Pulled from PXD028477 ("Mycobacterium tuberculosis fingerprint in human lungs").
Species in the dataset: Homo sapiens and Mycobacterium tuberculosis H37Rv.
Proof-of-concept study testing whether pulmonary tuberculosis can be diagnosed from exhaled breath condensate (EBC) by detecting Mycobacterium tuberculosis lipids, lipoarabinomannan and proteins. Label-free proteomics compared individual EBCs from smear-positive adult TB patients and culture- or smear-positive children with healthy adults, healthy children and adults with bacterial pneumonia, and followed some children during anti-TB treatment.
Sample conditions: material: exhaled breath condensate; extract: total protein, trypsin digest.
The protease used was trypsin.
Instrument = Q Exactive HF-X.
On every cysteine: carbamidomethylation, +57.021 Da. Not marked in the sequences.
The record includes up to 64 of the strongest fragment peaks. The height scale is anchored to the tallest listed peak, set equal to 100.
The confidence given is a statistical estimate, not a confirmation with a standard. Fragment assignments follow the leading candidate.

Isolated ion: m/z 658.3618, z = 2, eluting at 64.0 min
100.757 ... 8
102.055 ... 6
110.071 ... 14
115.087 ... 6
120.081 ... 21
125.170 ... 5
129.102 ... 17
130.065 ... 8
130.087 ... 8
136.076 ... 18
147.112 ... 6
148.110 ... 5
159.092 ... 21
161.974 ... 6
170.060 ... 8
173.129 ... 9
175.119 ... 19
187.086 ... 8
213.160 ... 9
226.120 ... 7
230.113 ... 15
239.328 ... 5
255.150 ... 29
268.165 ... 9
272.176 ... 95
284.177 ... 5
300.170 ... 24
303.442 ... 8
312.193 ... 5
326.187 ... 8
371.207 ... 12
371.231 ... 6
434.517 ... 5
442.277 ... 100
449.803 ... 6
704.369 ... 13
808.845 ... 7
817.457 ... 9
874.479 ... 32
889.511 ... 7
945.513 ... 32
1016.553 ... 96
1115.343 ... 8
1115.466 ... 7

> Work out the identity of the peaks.
m/z 175.12: y1 +R
m/z 442.28: y4 +PAV
m/z 704.37: y6 +FD
m/z 817.46: y7 +L
m/z 874.48: y8 +G
m/z 945.51: y9 +A
m/z 1016.55: y10 +A
m/z 300.17: b2 +WI
m/z 371.21: b3 +A
m/z 272.18: a2
m/z 268.17: internal PAV
m/z 120.08: imm. F
m/z 159.09: imm. W

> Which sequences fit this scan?
WIAAGLFDPAVR, very high